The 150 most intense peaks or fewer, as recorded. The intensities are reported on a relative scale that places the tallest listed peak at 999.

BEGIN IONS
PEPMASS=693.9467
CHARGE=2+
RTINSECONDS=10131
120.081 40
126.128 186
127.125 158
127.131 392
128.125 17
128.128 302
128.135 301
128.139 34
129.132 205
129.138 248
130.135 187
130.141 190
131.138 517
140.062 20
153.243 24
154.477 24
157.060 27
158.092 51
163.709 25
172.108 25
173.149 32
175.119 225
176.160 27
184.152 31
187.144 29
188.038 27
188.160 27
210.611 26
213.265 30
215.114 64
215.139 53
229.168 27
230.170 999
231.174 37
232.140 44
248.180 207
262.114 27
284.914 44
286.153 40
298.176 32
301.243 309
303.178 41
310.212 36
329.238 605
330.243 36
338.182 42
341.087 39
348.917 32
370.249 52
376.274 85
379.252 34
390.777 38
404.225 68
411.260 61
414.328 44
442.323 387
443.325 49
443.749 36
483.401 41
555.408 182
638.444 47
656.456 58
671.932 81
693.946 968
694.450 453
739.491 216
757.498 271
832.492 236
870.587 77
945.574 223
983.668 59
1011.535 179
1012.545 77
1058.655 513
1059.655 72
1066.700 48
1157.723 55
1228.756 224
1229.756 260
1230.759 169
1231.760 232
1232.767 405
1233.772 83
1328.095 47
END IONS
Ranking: {"(tmt)-VLITTLITAGR": "confident, 99%"}
Modified residues: a TMT 6/10/11-plex tag on the N-terminus
Molecular formula: C60[13C]4H116N15[15N]O17
Theoretical neutral mass: 1385.8809 Da
Error: -1.5 ppm
Bonds covered: 10 of 10
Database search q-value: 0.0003
Protein: Helicase MOV-10 (MOV10, Q9HCE1)
Precursor neutral mass: 1385.879 Da
Peak labels: 175.119 y1 | 232.140 y2 | 303.178 y3 | 404.225 y4 | 832.492 y8 | 945.574 y9 | 1058.655 y10 | 329.238 b1 | 442.323 b2 | 555.408 b3 | 656.456 b4 | 757.498 b5 | 870.587 b6 | 983.668 b7 | 158.092 y1-NH3 | 215.114 y2-NH3 | 286.153 y3-NH3 | 638.444 b4-H2O | 739.491 b5-H2O | 1066.700 b8-H2O | 301.243 a1 | 414.328 a2 | 693.946 prec(2+) | 187.144 int(IT-CO) | 215.139 int(IT) | 230.170 cleaved tag | 126.128 reporter | 127.125 reporter | 127.131 reporter | 128.125 reporter | 128.128 reporter | 128.135 reporter | 128.139 reporter | 129.132 reporter | 129.138 reporter | 130.135 reporter | 130.141 reporter | 131.138 reporter | 231.174 cleaved tag isotope | 330.243 b1 isotope | 443.325 b2 isotope | 694.450 prec(2+) isotope | 1059.655 y10 isotope

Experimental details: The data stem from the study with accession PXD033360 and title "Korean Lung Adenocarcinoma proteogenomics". The biological source of the sample is Homo sapiens. Proteolytic enzyme: trypsin. Which instrument and fragmentation? Q Exactive and HCD.